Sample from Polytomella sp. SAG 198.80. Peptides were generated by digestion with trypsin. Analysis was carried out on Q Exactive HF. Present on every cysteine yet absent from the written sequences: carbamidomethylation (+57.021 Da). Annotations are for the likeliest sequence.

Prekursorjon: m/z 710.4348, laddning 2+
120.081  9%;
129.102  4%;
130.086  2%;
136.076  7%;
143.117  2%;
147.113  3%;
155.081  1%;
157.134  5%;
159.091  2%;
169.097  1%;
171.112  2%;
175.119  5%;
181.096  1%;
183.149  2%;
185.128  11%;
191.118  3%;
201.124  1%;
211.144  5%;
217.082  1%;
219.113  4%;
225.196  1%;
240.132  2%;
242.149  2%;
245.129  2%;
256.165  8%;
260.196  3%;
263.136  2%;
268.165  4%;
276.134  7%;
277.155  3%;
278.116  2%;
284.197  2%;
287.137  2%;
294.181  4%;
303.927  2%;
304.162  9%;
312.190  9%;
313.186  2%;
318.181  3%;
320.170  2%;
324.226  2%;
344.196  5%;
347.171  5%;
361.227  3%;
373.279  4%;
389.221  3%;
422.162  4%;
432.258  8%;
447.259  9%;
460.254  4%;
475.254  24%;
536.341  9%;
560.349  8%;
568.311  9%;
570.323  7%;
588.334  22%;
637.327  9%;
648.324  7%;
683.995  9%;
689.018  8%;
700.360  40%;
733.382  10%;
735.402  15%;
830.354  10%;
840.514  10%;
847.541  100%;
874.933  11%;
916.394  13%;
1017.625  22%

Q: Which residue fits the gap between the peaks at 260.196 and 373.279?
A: Gap 113.083: leucine or isoleucine (L/I), residue mass 113.084.

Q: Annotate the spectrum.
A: imm(F) = 120.081; y(1)-H2O = 129.102; y(1)-NH3 = 130.086; imm(Y) = 136.076; y(1) = 147.113; a(2) = 157.134; b(2) = 185.128; b(3) = 256.165; y(2) = 260.196; GIP internal = 268.165; AFG internal = 276.134; IPT-H2O internal = 294.181; IPT internal = 312.190; FGI internal = 318.181; AAFG internal = 347.171; y(3) = 373.279; a(5) = 432.258; b(5) = 460.254; PTLY internal = 475.254; y(4) = 536.341; PTLYI internal = 588.334; y(7) = 847.541; y(9) = 1017.625

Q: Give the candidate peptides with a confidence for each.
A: LAAFGIPTLYILK (secure, 99%)

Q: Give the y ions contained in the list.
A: y1, y2, y3, y4, y7 and y9.

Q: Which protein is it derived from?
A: Flavodoxin-like domain-containing protein (PPAR00522_LOCUS20331, A0A7S0VL54, Polytomella parva), residues 6 to 18.

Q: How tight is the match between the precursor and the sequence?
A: That is an error of +0.9 ppm, since the calculated m/z is 710.4341.